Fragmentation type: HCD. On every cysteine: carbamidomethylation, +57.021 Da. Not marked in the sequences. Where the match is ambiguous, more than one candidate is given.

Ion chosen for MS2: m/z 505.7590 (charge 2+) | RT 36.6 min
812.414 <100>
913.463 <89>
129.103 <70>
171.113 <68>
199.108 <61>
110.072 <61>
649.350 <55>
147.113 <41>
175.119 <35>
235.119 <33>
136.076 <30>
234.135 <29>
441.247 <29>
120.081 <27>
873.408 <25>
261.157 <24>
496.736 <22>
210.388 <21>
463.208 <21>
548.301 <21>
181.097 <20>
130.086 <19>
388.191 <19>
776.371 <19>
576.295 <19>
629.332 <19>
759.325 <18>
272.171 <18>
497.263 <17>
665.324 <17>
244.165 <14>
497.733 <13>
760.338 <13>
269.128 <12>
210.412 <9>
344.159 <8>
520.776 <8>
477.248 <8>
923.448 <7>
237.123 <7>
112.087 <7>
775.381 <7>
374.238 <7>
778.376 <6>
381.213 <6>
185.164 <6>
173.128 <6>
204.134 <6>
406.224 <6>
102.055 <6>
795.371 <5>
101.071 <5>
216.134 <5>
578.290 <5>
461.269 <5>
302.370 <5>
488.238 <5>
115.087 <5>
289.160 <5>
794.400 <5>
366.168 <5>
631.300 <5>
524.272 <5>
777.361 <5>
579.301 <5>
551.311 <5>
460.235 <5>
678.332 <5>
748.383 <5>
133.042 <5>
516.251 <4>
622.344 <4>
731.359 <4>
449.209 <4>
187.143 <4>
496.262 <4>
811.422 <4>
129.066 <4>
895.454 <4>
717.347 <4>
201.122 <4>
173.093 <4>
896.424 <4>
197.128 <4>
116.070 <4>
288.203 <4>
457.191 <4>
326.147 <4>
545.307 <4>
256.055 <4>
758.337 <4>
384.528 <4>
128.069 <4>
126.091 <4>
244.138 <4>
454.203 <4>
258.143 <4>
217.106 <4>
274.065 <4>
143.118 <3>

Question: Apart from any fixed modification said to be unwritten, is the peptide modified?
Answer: Modifications to report: none.

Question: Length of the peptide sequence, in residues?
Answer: Its length is 10 residues.

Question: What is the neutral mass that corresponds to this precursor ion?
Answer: 1009.503 Da, the result of (m/z minus 1.00728) times 2.

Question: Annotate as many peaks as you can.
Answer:
  147.113 y1 +K
  204.134 y2 +G
  261.157 y3 +G
  374.238 y4 +L
  461.269 y5 +S
  548.301 y6 +S
  649.350 y7 +T
  812.414 y8 +Y
  913.463 y9 +T
  199.108 b2 +PT
  129.103 y1-H2O
  130.086 y1-NH3
  794.400 y8-H2O
  895.454 y9-H2O
  896.424 y9-NH3
  181.097 b2-H2O
  344.159 b3-H2O
  171.113 a2
  258.143 SLG internal
  366.168 TYT internal
  136.076 imm Y

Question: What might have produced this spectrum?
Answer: PTYTSSLGGK (confidence 99%)